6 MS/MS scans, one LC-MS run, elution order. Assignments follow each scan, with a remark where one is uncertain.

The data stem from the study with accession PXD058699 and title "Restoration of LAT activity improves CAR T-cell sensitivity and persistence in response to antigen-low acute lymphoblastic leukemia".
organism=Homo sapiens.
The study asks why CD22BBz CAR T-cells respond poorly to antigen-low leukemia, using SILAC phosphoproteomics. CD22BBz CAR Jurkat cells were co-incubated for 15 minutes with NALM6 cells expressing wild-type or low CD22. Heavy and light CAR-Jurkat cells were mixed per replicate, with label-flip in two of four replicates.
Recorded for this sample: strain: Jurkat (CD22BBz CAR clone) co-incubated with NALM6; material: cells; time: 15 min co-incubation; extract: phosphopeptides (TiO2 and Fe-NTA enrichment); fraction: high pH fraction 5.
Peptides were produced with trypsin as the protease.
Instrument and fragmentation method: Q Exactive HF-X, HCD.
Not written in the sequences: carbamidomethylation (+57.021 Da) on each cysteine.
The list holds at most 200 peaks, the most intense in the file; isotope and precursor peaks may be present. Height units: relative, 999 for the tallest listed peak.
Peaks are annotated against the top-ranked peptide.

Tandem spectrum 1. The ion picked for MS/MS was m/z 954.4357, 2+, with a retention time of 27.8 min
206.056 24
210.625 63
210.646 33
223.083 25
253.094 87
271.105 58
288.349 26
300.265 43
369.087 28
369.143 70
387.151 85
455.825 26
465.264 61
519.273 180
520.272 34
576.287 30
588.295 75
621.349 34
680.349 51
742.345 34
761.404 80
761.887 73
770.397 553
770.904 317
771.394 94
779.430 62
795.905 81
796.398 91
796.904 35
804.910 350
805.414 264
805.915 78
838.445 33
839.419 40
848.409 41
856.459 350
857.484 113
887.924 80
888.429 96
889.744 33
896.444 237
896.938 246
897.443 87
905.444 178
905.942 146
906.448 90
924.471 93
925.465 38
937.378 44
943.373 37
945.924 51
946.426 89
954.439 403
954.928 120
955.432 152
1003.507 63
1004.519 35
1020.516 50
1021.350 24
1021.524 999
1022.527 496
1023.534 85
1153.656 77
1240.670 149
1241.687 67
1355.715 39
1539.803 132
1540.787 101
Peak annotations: 465.264 is y4; 680.349 is y6; 924.471 is y8; 1021.524 is y9; 1153.656 is y10; 1240.670 is y11; 1355.715 is y12; 1539.803 is y14; 770.397 is y14++; 369.087 is b3; 576.287 is y5-NH3; 1003.507 is y9-H2O; 761.404 is y14-H2O++; 761.887 is y14-NH3++; 804.910 is y15-H3PO4++; 848.409 is y16-H3PO4++; 271.105 is b3-H3PO4; 905.444 is parent-H3PO4++; 945.924 is parent-NH3++; 954.439 is parent++; 387.151 is internal-PSDS; 519.273 is internal-PSDSK(+4); 520.272 is internal-PSDSK(+4) iso1; 770.904 is y14++ iso1; 805.414 is y15-H3PO4++ iso1; 805.915 is y15-H3PO4++ iso2; 905.942 is parent-H3PO4++ iso1; 906.448 is parent-H3PO4++ iso2; 946.426 is parent-NH3++ iso1; 1004.519 is y9-H2O iso1; 1022.527 is y9 iso1; 1023.534 is y9 iso2
Shortlist:
* NSS(ph)PSDSK(+4)PPFSQGQEK(+4), confident
Protein's organism: Homo sapiens

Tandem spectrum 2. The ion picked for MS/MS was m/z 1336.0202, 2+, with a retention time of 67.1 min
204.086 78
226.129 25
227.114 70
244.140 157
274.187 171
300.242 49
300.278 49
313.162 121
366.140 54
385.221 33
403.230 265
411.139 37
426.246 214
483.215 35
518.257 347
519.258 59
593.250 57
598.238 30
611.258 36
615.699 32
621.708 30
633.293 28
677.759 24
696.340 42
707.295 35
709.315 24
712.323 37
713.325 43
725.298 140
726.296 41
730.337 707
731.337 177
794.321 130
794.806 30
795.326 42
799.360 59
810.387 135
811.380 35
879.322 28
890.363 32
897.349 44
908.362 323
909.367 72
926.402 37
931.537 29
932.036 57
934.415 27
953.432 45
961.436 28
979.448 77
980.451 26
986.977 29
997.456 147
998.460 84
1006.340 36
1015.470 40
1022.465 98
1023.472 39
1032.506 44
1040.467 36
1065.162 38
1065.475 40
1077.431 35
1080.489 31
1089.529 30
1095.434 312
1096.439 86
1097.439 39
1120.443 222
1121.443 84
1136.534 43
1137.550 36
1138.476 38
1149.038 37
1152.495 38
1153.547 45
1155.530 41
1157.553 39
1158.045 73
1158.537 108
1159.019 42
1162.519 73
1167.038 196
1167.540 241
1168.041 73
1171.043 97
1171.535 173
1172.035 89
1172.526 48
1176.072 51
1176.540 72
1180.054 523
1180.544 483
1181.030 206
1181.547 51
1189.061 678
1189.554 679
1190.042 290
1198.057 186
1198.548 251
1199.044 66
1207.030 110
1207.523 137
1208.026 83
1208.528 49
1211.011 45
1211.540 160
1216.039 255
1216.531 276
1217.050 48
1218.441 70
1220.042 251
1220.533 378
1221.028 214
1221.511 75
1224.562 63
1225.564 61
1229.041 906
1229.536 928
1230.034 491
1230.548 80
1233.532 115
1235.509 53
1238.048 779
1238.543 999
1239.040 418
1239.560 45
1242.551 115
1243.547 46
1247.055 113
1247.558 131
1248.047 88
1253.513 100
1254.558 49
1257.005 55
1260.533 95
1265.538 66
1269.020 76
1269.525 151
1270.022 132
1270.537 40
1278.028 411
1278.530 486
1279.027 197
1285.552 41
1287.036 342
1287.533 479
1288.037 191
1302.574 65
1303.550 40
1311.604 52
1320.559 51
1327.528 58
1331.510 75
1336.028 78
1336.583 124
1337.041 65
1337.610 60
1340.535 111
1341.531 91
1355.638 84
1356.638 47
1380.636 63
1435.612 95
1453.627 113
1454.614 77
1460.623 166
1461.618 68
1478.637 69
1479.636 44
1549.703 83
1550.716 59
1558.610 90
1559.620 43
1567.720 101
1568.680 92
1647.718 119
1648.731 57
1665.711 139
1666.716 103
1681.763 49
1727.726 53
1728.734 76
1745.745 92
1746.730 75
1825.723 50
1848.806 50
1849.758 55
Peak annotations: 274.187 is y2; 403.230 is y3; 518.257 is y4; 633.293 is y5; 730.337 is y6; 897.349 is y7; 1095.434 is y9; 1253.513 is y11; 1340.535 is y12; 1453.627 is y13; 1665.711 is y15; 890.363 is y16++; 244.140 is b2; 411.139 is b3; 611.258 is b5; 725.298 is b6; 1006.340 is b8; 1331.510 is b11; 385.221 is y3-H2O; 712.323 is y6-H2O; 799.360 is y7-H3PO4; 879.322 is y7-H2O; 997.456 is y9-H3PO4; 1077.431 is y9-H2O; 1155.530 is y11-H3PO4; 1235.509 is y11-H2O; 1242.551 is y12-H3PO4; 1355.638 is y13-H3PO4; 1435.612 is y13-H2O; 1567.720 is y15-H3PO4; 1681.763 is y16-H3PO4; 226.129 is b2-H2O; 227.114 is b2-NH3; 313.162 is b3-H3PO4; 426.246 is b4-H3PO4; 593.250 is b5-H2O; 707.295 is b6-H2O; 794.321 is b7-H3PO4; 908.362 is b8-H3PO4; 1120.443 is b10-H3PO4; 1233.532 is b11-H3PO4; 1320.559 is b12-H3PO4; 1478.637 is b14-H3PO4; 1558.610 is b14-H2O; 1287.036 is parent-H3PO4++; 1336.028 is parent++; 519.258 is y4 iso1; 726.296 is b6 iso1; 731.337 is y6 iso1; 795.326 is b7-H3PO4 iso1; 909.367 is b8-H3PO4 iso1; 998.460 is y9-H3PO4 iso1; 1096.439 is y9 iso1; 1097.439 is y9 iso2; 1121.443 is b10-H3PO4 iso1; 1243.547 is y12-H3PO4 iso1; 1287.533 is parent-H3PO4++ iso1; 1288.037 is parent-H3PO4++ iso2; 1341.531 is y12 iso1; 1356.638 is y13-H3PO4 iso1; 1479.636 is b14-H3PO4 iso1; 1559.620 is b14-H2O iso1; 1666.716 is y15 iso1
Shortlist:
* SRS(ph)LSNS(ph)NPDISGTPTS(ph)PDDEVR, likely
* SRS(ph)LS(ph)NSNPDISGTPTS(ph)PDDEVR, unlikely
Positional isomers that this scan does not fully resolve.
Protein's organism: Homo sapiens

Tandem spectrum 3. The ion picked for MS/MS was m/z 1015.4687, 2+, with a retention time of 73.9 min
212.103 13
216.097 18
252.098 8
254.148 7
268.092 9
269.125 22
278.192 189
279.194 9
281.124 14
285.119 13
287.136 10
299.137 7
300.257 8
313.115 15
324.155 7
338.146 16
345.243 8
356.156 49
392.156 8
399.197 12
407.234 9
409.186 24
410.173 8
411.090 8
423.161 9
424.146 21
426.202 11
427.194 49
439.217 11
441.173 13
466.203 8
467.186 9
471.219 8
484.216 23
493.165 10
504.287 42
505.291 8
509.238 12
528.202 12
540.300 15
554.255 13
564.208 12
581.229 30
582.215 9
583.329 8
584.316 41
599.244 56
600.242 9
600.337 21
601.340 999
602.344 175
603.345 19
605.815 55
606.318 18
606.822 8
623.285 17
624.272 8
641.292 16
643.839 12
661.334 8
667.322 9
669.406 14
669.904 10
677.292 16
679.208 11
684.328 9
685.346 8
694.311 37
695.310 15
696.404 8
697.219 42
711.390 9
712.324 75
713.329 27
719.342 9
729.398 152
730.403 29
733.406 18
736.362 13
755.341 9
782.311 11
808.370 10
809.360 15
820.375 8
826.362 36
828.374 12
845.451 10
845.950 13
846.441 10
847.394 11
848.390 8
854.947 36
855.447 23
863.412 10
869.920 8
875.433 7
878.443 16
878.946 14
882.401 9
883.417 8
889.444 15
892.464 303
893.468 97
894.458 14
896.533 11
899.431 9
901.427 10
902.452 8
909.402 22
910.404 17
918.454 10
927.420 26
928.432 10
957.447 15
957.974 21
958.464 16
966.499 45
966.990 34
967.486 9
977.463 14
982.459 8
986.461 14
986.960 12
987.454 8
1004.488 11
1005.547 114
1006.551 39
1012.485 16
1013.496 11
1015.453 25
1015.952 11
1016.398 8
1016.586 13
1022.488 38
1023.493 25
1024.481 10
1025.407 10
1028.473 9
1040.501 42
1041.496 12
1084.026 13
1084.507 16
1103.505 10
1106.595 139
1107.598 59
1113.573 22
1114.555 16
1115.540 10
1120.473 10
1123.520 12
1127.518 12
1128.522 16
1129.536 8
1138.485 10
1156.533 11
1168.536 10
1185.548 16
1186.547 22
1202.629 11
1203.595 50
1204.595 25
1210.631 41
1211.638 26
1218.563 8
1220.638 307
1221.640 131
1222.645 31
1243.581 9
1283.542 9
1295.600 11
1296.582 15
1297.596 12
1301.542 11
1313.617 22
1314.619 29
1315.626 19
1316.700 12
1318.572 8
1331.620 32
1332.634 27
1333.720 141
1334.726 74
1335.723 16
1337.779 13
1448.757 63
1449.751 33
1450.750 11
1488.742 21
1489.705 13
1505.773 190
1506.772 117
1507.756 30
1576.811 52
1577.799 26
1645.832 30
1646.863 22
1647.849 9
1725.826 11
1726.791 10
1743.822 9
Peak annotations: 278.192 is y2; 407.234 is y3; 504.287 is y4; 601.340 is y5; 729.398 is y6; 892.464 is y7; 1005.547 is y8; 1106.595 is y9; 1220.638 is y10; 1333.720 is y11; 1448.757 is y12; 1505.773 is y13; 1576.811 is y14; 1743.822 is y15; 287.136 is b3; 697.219 is b7; 1138.485 is b11; 1301.542 is b12; 583.329 is y5-H2O; 584.316 is y5-NH3; 711.390 is y6-H2O; 875.433 is y7-NH3; 1202.629 is y10-H2O; 1316.700 is y11-NH3; 1488.742 is y13-NH3; 1645.832 is y15-H3PO4; 1726.791 is y15-NH3; 269.125 is b3-H2O; 356.156 is b4-H3PO4; 427.194 is b5-H3PO4; 484.216 is b6-H3PO4; 599.244 is b7-H3PO4; 679.208 is b7-H2O; 712.324 is b8-H3PO4; 826.362 is b9-H3PO4; 927.420 is b10-H3PO4; 1040.501 is b11-H3PO4; 1120.473 is b11-H2O; 1283.542 is b12-H2O; 1331.620 is b13-H3PO4; 216.097 is internal-SQ; 324.155 is internal-PPE; 411.090 is internal-S(ph)AGD; 279.194 is y2 iso1; 505.291 is y4 iso1; 600.242 is b7-H3PO4 iso1; 602.344 is y5 iso1; 603.345 is y5 iso2; 713.329 is b8-H3PO4 iso1; 730.403 is y6 iso1; 893.468 is y7 iso1; 1006.551 is y8 iso1; 1041.496 is b11-H3PO4 iso1; 1107.598 is y9 iso1; 1221.640 is y10 iso1; 1222.645 is y10 iso2; 1332.634 is b13-H3PO4 iso1; 1334.726 is y11 iso1; 1335.723 is y11 iso2; 1449.751 is y12 iso1; 1450.750 is y12 iso2; 1506.772 is y13 iso1
Shortlist:
* ASQS(ph)AGDINTIYQPPEPR(+6), likely
* AS(ph)QSAGDINTIYQPPEPR(+6), unlikely
Positional isomers that this scan does not fully resolve.
Protein's organism: Homo sapiens

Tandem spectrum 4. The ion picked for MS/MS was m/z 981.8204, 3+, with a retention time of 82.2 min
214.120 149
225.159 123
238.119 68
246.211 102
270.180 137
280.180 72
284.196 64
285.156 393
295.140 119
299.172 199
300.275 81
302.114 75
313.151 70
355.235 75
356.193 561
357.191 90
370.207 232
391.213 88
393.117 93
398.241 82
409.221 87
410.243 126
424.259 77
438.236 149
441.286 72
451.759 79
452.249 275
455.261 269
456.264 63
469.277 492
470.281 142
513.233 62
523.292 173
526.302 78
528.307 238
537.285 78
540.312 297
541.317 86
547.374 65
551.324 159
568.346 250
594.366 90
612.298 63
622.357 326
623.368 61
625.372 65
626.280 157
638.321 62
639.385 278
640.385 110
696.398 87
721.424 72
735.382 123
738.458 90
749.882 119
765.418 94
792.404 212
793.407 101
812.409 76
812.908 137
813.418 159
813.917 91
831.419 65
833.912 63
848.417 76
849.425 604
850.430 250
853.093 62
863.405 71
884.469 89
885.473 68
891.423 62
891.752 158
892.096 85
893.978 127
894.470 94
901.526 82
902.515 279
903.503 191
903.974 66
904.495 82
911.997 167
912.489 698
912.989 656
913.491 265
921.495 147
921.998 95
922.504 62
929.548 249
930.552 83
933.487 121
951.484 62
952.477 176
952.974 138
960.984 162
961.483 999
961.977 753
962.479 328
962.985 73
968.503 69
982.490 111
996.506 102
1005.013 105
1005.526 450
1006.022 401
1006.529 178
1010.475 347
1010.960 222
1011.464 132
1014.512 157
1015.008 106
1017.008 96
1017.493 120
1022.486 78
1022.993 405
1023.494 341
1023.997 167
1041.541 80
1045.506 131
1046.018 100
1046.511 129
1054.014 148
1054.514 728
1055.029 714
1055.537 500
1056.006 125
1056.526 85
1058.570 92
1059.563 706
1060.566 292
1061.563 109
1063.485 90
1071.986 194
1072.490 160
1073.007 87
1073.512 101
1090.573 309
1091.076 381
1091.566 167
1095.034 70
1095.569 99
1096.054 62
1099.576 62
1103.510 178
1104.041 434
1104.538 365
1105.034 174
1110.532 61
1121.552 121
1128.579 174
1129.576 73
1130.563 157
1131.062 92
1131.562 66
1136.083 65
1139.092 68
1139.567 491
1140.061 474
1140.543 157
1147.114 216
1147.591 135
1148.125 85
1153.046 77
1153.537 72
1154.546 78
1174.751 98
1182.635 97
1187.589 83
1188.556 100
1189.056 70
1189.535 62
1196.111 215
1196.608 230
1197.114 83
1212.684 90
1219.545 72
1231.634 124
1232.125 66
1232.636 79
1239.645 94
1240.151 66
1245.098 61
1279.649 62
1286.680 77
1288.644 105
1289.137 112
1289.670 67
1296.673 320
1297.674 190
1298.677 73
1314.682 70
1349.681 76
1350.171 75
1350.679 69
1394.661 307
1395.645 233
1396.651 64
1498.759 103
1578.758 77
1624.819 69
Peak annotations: 280.180 is y2; 409.221 is y3; 537.285 is y4; 638.321 is y5; 735.382 is y6; 792.404 is y7; 849.425 is y8; 1059.563 is y10; 1394.661 is y13; 1010.475 is y19++; 1103.510 is y21++; 1153.046 is y22++; 1188.556 is y23++; 1245.098 is y24++; 892.096 is y26+++; 270.180 is b3; 455.261 is b5; 568.346 is b6; 639.385 is b7; 738.458 is b8; 391.213 is y3-H2O; 831.419 is y8-H2O; 1041.541 is y10-H2O; 1128.579 is y11-H3PO4; 1296.673 is y13-H3PO4; 833.912 is y16-H3PO4++; 961.483 is y19-H3PO4++; 1054.514 is y21-H3PO4++; 1104.041 is y22-H3PO4++; 1139.567 is y23-H3PO4++; 1196.111 is y24-H3PO4++; 1231.634 is y25-H3PO4++; 1288.644 is y26-H3PO4++; 438.236 is b5-NH3; 551.324 is b6-NH3; 622.357 is b7-NH3; 721.424 is b8-NH3; 284.196 is internal-LAV; 285.156 is internal-AVN; 299.172 is internal-NAL; 313.151 is internal-GGPT; 355.235 is internal-ALAV; 356.193 is internal-AVNA; 370.207 is internal-NALA; 398.241 is internal-VNAL; 523.292 is internal-PIGGPT; 456.264 is b5 iso1; 640.385 is b7 iso1; 793.407 is y7 iso1; 850.430 is y8 iso1; 961.977 is y19-H3PO4++ iso1; 962.479 is y19-H3PO4++ iso2; 962.985 is y19-H3PO4++ iso3; 1060.566 is y10 iso1; 1061.563 is y10 iso2; 1104.538 is y22-H3PO4++ iso1; 1105.034 is y22-H3PO4++ iso2; 1129.576 is y11-H3PO4 iso1; 1140.061 is y23-H3PO4++ iso1; 1189.056 is y23++ iso1; 1196.608 is y24-H3PO4++ iso1; 1197.114 is y24-H3PO4++ iso2; 1289.137 is y26-H3PO4++ iso1; 1297.674 is y13-H3PO4 iso1; 1298.677 is y13-H3PO4 iso2
Shortlist:
* VAVNALAVGEPGTAS(ph)K(+4)PAS(ph)PIGGPTQEEK(+4), likely
* VAVNALAVGEPGT(ph)ASK(+4)PAS(ph)PIGGPTQEEK(+4), unlikely
Positional isomers that this scan does not fully resolve.
Protein's organism: Homo sapiens

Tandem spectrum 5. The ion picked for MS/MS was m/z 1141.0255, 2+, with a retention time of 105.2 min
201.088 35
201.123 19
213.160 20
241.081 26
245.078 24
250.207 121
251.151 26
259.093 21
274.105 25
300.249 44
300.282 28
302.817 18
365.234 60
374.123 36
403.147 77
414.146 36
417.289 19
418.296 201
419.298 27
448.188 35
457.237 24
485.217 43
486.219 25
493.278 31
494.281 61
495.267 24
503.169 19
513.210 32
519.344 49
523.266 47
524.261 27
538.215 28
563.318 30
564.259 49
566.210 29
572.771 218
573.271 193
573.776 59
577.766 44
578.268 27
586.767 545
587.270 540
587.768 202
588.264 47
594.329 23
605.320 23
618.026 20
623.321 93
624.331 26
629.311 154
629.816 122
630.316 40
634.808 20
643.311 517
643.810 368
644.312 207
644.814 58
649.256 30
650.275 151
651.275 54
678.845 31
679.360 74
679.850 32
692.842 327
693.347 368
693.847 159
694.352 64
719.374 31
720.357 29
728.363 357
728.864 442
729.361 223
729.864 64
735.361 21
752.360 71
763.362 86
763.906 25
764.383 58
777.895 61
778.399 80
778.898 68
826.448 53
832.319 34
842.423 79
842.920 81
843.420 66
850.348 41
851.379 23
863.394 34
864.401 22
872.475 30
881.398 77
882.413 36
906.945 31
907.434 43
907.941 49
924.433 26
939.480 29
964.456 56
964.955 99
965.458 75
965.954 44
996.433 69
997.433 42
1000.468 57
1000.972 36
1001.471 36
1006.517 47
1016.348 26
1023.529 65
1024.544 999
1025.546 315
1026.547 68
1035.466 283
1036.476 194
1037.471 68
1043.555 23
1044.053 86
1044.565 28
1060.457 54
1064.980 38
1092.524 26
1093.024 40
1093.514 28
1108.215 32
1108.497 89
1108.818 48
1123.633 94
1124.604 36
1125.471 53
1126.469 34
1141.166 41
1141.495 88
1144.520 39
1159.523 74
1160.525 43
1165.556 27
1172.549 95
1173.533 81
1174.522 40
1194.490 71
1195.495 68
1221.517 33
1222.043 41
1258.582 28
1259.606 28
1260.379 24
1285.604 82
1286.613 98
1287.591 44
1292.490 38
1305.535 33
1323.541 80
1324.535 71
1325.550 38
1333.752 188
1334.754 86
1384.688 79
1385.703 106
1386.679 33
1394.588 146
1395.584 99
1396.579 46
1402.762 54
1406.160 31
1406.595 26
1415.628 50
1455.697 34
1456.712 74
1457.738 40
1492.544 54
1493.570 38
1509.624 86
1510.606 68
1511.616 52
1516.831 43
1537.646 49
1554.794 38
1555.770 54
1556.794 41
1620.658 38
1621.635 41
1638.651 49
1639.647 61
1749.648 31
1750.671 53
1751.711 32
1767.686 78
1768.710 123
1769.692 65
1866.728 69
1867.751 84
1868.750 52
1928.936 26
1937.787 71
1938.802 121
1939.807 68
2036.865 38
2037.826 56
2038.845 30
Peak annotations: 418.296 is y4; 519.344 is y5; 826.448 is y7; 1024.544 is y9; 1333.752 is y12; 274.105 is b3; 403.147 is b4; 566.210 is b5; 1402.762 is y13-H3PO4; 1516.831 is y14-H3PO4; 649.256 is b6-H2O; 1060.457 is b10-H3PO4; 1159.523 is b11-H3PO4; 538.215 is a5; 419.298 is y4 iso1; 1025.546 is y9 iso1; 1026.547 is y9 iso2; 1160.525 is b11-H3PO4 iso1; 1334.754 is y12 iso1
Shortlist:
* SDAEYTNS(ph)PLVPTFCTPGLK(+4), likely

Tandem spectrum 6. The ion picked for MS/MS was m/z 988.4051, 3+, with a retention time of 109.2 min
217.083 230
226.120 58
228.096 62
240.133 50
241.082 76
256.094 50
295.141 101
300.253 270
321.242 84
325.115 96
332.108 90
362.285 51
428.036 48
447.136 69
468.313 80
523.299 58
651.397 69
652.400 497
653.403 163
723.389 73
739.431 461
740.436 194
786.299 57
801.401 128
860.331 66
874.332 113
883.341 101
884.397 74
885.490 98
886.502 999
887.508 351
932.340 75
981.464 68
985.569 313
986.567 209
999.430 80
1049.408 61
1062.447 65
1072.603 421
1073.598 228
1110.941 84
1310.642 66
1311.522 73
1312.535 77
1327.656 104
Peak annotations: 321.242 is y3; 468.313 is y4; 652.400 is y6; 739.431 is y7; 886.502 is y8; 985.569 is y9; 1072.603 is y10; 1310.642 is y12; 217.083 is b2; 332.108 is b3; 447.136 is b4; 884.397 is b8; 999.430 is b9; 1311.522 is b12-H3PO4; 653.403 is y6 iso1; 740.436 is y7 iso1; 887.508 is y8 iso1; 986.567 is y9 iso1; 1073.598 is y10 iso1; 1312.535 is b12-H3PO4 iso1
Shortlist:
* SEDDSAK(+4)FDS(ph)NEEDS(ph)ASVFSPSFGLK(+4), probable
Protein's organism: Homo sapiens